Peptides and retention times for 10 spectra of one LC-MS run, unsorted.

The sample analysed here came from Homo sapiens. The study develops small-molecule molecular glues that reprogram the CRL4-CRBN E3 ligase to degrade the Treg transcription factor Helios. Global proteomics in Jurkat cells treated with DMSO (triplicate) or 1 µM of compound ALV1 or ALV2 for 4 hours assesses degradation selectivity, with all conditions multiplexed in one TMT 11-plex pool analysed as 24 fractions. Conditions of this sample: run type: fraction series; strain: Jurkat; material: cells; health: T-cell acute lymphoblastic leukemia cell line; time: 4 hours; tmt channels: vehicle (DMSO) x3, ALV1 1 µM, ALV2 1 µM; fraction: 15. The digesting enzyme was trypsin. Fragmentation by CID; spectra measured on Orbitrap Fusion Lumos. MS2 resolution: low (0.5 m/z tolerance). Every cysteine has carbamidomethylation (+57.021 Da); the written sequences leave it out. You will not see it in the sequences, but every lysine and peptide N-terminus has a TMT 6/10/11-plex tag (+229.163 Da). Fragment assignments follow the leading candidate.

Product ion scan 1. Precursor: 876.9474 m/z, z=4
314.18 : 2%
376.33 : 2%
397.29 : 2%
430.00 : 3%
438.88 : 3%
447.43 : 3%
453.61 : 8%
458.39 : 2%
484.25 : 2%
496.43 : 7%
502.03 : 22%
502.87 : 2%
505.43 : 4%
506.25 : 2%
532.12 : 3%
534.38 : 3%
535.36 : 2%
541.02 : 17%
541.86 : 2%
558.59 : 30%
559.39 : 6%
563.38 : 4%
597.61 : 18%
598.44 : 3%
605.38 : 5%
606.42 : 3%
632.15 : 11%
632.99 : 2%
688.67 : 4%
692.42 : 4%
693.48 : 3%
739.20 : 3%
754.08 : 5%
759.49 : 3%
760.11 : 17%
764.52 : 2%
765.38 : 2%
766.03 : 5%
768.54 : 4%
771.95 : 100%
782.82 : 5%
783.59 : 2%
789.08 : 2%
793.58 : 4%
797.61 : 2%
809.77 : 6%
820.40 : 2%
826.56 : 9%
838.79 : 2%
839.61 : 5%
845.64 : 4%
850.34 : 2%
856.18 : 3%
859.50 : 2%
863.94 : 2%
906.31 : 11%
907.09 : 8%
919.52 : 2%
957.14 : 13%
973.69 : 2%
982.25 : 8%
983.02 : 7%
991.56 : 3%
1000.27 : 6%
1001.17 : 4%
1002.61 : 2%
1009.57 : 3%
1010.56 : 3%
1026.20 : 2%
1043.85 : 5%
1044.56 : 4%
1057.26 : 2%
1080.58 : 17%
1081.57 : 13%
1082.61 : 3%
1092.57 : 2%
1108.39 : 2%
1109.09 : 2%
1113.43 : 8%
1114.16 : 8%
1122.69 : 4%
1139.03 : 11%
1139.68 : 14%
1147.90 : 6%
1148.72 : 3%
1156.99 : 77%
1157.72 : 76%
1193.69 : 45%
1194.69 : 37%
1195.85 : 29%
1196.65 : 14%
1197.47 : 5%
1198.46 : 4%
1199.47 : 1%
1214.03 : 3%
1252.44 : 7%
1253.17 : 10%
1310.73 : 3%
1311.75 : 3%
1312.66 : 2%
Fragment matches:
mz,ion
1156.99,y19²⁺
1193.69,b9
1194.69,b9 M+1
558.59,y8²⁺
502.03,y7²⁺
597.61,b9²⁺
1080.58,b8
541.02,b8²⁺
1081.57,b8 M+1
906.31,y14²⁺
632.15,y9²⁺ or y15-H2O³⁺
453.61,y6²⁺
605.38,y4
692.42,b4
768.54,y5
563.38,b3
447.43,y2
1009.57,b7
534.38,y3
376.33,y1
Best candidate: LGYETTDALPESSTCSSTLFLPHYASAK, high, 99%
Eluted at 170.3 min

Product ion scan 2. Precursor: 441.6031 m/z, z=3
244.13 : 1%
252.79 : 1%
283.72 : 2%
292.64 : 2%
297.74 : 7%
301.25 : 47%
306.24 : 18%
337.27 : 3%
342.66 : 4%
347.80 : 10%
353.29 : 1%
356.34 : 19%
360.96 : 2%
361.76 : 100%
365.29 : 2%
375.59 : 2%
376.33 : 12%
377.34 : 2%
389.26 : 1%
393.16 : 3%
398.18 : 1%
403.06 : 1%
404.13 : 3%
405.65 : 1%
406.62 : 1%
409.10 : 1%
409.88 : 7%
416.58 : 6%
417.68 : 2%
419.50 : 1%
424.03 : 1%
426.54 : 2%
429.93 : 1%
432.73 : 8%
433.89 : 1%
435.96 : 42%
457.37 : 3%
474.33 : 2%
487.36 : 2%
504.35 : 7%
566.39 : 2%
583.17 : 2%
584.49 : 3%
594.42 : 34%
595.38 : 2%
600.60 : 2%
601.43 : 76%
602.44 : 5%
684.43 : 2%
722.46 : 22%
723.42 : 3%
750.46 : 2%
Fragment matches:
mz,ion
361.76,b4²⁺
601.43,y3
301.25,a1
435.96,prec-H2O³⁺
594.42,b3
722.46,b4
356.34,y4-H2O²⁺
376.33,y1
297.74,b3²⁺
504.35,y2
602.44,y3 M+1
457.37,b2
584.49,y3-NH3
723.42,b4 M+1
595.38,b3 M+1
377.34,y1 M+1
Best candidate: VQHQPQK, high, 99%
Eluted at 12.1 min

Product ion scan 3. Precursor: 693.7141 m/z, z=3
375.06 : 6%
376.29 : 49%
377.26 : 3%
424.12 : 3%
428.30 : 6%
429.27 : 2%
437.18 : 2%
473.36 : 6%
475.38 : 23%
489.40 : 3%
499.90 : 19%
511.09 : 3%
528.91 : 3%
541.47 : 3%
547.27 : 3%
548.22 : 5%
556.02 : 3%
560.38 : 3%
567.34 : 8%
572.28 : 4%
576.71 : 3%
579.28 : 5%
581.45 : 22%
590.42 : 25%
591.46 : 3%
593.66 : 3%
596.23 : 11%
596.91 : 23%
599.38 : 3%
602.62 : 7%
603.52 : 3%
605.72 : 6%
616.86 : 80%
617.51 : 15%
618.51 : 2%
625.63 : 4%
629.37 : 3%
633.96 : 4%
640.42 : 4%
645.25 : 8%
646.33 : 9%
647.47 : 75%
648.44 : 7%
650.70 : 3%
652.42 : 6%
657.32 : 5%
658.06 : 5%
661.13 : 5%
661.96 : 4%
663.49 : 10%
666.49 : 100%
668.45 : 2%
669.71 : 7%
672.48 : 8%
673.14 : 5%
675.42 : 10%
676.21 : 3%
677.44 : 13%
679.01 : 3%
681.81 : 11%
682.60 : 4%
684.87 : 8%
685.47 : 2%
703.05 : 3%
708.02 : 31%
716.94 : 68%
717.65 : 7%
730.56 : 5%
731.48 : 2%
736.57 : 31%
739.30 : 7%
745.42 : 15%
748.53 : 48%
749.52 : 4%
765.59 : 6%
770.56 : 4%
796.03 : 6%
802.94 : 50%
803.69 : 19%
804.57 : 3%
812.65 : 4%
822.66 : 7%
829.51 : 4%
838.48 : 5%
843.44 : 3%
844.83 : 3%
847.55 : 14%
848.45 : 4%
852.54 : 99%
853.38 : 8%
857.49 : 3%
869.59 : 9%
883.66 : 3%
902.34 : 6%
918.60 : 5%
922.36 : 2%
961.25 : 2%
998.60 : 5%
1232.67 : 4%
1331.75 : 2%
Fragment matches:
mz,ion
666.49,b10²⁺
852.54,b14²⁺
616.86,b9²⁺
647.47,y4
716.94,b11²⁺
802.94,b13²⁺
376.29,y1
748.53,y5
736.57,b5
708.02,b11-H2O²⁺
590.42,y3
475.38,y2
581.45,b8²⁺
499.90,b7²⁺
745.42,b12²⁺
847.55,y6
663.49,y10-H2O²⁺
672.48,y10²⁺
648.44,y4 M+1
998.60,b7
918.60,y7
848.45,y6 M+1
1232.67,b9
749.52,y5 M+1
829.51,y6-H2O
377.26,y1 M+1
591.46,y3 M+1
541.47,y8²⁺
1331.75,b10
Best candidate: HANALFDYAVTGDVK, high, 99%
Eluted at 120.0 min

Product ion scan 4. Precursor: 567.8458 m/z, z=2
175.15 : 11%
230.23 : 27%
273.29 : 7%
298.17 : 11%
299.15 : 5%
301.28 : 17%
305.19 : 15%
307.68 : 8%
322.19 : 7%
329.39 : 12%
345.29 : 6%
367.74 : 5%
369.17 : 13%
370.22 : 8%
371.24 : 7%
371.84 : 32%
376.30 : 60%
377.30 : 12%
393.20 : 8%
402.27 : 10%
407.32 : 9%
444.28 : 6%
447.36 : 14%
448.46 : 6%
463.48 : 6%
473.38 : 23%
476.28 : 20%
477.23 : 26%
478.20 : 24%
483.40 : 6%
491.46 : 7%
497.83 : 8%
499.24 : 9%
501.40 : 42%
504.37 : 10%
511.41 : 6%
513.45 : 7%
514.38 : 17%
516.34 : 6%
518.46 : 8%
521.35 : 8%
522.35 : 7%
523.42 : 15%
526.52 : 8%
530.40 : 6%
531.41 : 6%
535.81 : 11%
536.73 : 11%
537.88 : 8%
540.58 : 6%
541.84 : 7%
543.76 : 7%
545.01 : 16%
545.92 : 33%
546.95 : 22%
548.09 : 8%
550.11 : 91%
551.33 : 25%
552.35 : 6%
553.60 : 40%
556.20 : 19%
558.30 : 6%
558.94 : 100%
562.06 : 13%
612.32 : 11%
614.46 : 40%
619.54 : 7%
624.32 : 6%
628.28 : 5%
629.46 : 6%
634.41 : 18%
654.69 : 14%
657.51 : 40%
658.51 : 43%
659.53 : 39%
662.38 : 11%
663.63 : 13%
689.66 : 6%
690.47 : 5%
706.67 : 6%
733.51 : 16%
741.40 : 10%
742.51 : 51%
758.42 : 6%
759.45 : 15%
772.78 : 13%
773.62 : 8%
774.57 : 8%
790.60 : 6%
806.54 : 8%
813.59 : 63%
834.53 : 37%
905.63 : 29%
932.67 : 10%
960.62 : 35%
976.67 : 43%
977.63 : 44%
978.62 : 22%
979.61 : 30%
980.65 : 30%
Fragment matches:
mz,ion
558.94,prec-H2O²⁺
813.59,b6
742.51,b5
501.40,b3
614.46,b4
834.53,y7
960.62,b7
473.38,a3
634.41,y5
301.28,b1
733.51,y6
305.19,y2-NH3
175.15,y1
402.27,b2
393.20,y3
521.35,y4
273.29,a1
322.19,y2
483.40,b3-H2O
Best candidate: ATVIQAFR, high, 99%
Eluted at 77.2 min

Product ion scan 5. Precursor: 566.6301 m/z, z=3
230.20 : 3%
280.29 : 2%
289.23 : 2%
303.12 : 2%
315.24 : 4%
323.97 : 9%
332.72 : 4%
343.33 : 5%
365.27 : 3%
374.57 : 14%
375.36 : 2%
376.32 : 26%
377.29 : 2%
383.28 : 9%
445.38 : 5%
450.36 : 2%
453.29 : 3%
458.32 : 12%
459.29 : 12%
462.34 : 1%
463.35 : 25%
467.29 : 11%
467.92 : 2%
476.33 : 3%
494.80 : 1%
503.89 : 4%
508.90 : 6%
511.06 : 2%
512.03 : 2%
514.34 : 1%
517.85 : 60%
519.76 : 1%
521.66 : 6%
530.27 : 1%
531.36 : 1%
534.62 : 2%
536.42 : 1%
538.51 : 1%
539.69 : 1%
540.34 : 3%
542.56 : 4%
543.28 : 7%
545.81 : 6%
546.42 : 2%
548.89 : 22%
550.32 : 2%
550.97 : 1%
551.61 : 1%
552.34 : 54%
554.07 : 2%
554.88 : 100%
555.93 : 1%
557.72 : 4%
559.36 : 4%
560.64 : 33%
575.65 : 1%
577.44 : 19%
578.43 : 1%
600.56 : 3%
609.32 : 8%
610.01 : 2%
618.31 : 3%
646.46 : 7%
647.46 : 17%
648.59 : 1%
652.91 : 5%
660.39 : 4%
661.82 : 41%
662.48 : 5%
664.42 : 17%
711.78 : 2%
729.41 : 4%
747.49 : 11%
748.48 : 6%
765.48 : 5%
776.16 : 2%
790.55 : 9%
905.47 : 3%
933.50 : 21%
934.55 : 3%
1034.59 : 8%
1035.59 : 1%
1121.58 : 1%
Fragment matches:
mz,ion
517.85,b7²⁺
552.34,b8-H2O²⁺
661.82,b10²⁺
560.64,prec-H2O³⁺
376.32,y1
463.35,y2
933.50,b6
577.44,y3
664.42,y4
647.46,y4-NH3
374.57,b5²⁺ or y5-H2O²⁺
458.32,b6-H2O²⁺
747.49,b5 or y5-H2O
467.29,b6²⁺ or y6-H2O²⁺
383.28,y5²⁺
609.32,b9-H2O²⁺
1034.59,b7
646.46,y4-H2O
508.90,b7-H2O²⁺
445.38,y2-H2O
652.91,b10-H2O²⁺
765.48,y5
729.41,b5-H2O
559.36,y3-H2O
660.39,b4
332.72,y4²⁺
365.27,b5-H2O²⁺
618.31,b9²⁺
476.33,y6²⁺
289.23,y3²⁺
377.29,y1 M+1
578.43,y3 M+1
648.59,y4-NH3 M+1
1121.58,b8
1035.59,b7 M+1
Best candidate: ATEESWTSNSK, high, 99%
Eluted at 38.9 min

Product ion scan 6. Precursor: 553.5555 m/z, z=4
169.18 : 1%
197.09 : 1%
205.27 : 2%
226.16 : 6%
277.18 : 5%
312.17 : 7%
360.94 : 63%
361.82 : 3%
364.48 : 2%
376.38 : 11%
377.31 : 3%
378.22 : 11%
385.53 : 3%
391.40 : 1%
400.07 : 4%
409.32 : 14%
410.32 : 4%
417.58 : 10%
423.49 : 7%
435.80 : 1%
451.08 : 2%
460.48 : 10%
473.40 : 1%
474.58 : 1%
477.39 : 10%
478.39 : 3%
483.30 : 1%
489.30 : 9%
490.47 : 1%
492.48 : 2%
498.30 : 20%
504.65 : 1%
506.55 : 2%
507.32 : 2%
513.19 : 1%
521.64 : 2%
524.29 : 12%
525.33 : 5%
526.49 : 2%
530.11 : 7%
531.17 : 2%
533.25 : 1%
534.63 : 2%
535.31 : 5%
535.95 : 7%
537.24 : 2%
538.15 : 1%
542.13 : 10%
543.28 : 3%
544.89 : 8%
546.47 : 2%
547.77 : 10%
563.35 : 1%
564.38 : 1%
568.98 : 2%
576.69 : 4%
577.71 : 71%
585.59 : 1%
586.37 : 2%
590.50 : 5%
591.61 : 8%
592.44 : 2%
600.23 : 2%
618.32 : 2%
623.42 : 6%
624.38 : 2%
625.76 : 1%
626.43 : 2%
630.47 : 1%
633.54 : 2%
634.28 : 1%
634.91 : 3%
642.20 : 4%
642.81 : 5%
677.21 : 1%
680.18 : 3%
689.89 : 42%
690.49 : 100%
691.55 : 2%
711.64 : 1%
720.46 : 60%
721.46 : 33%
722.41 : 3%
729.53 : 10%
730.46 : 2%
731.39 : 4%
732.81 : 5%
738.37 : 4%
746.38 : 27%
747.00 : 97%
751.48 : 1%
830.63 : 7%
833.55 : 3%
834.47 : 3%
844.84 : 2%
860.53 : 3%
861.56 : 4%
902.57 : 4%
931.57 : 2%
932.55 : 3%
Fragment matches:
mz,ion
577.71,b8²⁺
360.94,y6²⁺
720.46,y6
689.89,b10²⁺
721.46,y6 M+1
746.38,b11²⁺
409.32,y3
524.29,y4
477.39,b6²⁺
542.13,b7²⁺
417.58,y7²⁺
623.42,y5
525.33,y4 M+1
410.32,y3 M+1
833.55,y7
624.38,y5 M+1
Best candidate: RGPVWQEAPQLPVDPHR, high, 99%
Eluted at 78.6 min

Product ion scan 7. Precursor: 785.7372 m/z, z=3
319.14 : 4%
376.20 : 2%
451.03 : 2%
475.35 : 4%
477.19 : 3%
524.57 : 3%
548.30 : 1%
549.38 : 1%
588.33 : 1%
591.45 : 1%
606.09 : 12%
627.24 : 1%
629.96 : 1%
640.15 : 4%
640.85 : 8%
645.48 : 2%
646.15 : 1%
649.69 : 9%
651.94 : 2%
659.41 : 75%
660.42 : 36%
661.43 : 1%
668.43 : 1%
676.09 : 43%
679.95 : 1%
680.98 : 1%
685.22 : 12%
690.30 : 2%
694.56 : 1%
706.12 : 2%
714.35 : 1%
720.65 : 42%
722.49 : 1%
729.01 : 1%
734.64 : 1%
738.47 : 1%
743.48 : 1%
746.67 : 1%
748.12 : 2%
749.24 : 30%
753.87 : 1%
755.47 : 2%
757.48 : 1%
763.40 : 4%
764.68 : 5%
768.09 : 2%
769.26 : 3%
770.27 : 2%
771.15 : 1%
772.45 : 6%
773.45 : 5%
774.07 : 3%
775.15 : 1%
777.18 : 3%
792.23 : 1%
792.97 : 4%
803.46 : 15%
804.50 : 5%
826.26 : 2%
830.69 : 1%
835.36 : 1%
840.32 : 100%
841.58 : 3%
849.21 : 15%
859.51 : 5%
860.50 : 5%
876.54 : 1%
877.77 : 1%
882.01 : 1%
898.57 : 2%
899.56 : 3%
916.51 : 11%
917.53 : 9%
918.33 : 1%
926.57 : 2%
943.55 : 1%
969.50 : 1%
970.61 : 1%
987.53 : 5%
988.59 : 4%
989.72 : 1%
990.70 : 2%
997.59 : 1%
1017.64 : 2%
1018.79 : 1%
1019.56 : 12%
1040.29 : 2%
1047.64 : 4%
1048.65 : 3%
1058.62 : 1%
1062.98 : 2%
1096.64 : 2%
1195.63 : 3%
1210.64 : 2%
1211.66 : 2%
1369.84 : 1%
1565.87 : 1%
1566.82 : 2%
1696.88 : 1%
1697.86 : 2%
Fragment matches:
mz,ion
840.32,b15-H2O²⁺
659.41,y7
676.09,b11-H2O²⁺
720.65,b12²⁺
660.42,y7 M+1
749.24,b13²⁺
803.46,b6
849.21,b15²⁺
685.22,b11²⁺
606.09,b9²⁺
916.51,y10
649.69,b10²⁺
772.45,y8
859.51,y9
804.50,b6 M+1
987.53,y11
319.14,y3
1047.64,b8
475.35,y5
777.18,y16²⁺
841.58,y9-H2O
899.56,y10-NH3
1048.65,b8 M+1
768.09,y16-H2O²⁺
690.30,b5
Best candidate: TGAACLPFYSAAGSIPSGVSGR, high, 99%
Eluted at 148.9 min

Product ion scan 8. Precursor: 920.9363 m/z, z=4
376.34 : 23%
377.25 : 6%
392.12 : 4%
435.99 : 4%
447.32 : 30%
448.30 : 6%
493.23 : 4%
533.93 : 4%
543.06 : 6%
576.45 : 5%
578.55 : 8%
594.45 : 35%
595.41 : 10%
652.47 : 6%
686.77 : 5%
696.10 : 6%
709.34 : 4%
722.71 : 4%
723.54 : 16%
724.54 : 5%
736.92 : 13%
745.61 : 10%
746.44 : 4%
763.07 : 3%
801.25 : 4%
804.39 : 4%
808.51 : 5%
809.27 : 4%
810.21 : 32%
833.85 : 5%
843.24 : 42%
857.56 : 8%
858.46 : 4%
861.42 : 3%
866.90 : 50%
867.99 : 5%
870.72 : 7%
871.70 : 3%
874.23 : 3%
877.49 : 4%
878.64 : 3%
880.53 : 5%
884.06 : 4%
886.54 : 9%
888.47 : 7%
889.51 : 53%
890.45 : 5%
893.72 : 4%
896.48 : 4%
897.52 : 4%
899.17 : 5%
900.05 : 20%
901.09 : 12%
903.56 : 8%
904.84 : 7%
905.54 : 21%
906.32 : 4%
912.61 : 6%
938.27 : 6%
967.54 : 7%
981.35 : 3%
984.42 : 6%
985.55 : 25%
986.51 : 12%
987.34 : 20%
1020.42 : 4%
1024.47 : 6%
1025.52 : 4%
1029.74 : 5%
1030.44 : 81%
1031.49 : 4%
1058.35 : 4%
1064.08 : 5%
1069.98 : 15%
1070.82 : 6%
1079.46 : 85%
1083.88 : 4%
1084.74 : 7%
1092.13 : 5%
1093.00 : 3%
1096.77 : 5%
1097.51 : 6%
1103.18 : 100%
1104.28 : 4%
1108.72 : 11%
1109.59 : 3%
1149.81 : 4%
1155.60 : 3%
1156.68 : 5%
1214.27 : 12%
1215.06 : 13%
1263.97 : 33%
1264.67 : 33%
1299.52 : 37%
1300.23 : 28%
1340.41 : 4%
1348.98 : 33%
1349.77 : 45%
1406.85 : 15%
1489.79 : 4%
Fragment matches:
mz,ion
1299.52,b21²⁺
594.45,y3
1348.98,b22²⁺
1263.97,b20²⁺
447.32,y2
985.55,y6
376.34,y1
723.54,y4
986.51,y6 M+1
1214.27,b19²⁺
595.41,y3 M+1
745.61,b11²⁺
1084.74,y7
448.30,y2 M+1
377.25,y1 M+1
1092.13,b17²⁺
724.54,y4 M+1
1156.68,b8
576.45,y3-H2O
1489.79,b11
1155.60,y8
Best candidate: HSVEVTNCFSVPHNESEDEVAVDM(ox)EFAK, high, 98%
Eluted at 115.0 min

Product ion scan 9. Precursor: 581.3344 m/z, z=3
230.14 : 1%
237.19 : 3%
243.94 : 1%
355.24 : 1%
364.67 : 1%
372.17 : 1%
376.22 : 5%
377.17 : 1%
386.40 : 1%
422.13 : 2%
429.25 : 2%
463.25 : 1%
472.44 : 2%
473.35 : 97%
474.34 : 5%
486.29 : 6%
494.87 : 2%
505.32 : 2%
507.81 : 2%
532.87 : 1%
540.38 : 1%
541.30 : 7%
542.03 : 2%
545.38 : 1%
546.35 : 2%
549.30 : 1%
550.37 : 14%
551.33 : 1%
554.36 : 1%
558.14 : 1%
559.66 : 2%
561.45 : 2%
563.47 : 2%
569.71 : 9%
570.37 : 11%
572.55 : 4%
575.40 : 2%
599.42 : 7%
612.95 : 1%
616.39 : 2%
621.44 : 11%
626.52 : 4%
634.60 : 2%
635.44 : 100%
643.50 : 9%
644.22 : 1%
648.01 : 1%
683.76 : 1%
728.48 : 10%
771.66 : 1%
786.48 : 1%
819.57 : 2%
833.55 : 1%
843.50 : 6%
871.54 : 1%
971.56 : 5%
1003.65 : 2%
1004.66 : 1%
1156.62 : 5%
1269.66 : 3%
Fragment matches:
mz,ion
635.44,b9²⁺
473.35,y2
550.37,b7²⁺
728.48,b4
569.71,b8-H2O²⁺
643.50,y4
599.42,b3
541.30,b7-H2O²⁺
486.29,b2
843.50,b5
971.56,b6
474.34,y2 M+1
376.22,y1
1156.62,b8
572.55,y8²⁺
237.19,y2²⁺
1269.66,b9
377.17,y1 M+1
Best candidate: QQIEDQQGLPK, high, 99%
Eluted at 48.6 min

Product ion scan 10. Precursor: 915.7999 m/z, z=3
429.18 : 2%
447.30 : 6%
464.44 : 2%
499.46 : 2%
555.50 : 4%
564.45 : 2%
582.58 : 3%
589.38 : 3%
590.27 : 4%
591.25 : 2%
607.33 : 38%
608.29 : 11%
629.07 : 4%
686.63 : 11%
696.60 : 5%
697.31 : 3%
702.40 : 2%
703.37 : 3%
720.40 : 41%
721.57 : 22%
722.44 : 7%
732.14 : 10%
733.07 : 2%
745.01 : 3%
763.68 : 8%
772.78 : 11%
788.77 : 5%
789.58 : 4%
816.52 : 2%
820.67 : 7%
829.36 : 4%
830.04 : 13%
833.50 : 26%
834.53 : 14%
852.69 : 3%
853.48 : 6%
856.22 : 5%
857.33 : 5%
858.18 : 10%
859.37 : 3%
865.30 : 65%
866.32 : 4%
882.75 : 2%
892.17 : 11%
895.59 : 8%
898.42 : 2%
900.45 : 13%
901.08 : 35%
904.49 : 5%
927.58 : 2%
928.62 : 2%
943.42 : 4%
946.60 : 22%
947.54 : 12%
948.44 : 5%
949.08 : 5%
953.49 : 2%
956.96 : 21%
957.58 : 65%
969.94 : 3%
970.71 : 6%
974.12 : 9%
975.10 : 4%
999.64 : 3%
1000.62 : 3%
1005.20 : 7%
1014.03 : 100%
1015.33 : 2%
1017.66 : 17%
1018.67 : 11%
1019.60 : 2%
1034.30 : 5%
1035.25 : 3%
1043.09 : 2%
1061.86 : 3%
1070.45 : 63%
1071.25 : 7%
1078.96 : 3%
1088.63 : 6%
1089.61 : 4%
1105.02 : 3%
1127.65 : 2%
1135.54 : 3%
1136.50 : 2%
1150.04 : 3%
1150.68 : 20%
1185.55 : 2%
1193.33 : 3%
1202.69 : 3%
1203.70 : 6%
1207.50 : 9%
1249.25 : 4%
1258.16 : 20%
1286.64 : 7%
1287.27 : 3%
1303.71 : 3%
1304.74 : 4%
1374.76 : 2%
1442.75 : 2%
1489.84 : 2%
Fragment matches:
mz,ion
865.30,b14²⁺
1070.45,b18²⁺
720.40,y6
607.33,y5
833.50,y7
721.57,y6 M+1
946.60,y8
956.96,b16²⁺
1017.66,y9
834.53,y7 M+1
900.45,b15²⁺
947.54,y8 M+1
686.63,b10²⁺
608.29,y5 M+1
1018.67,y9 M+1
772.78,b12²⁺
1207.50,b20²⁺
447.30,y4
1088.63,y10
590.27,y5-NH3
1089.61,y10 M+1
1202.69,y11
999.64,y9-H2O
1303.71,y12
703.37,y6-NH3
927.58,b6
1374.76,y13
1442.75,b11
1127.65,b8
591.25,y5-NH3 M+1
702.40,y6-H2O
1489.84,y14
Best candidate: GIHNFESIEDATNAALLLCNTGR, high, 99%
Eluted at 174.2 min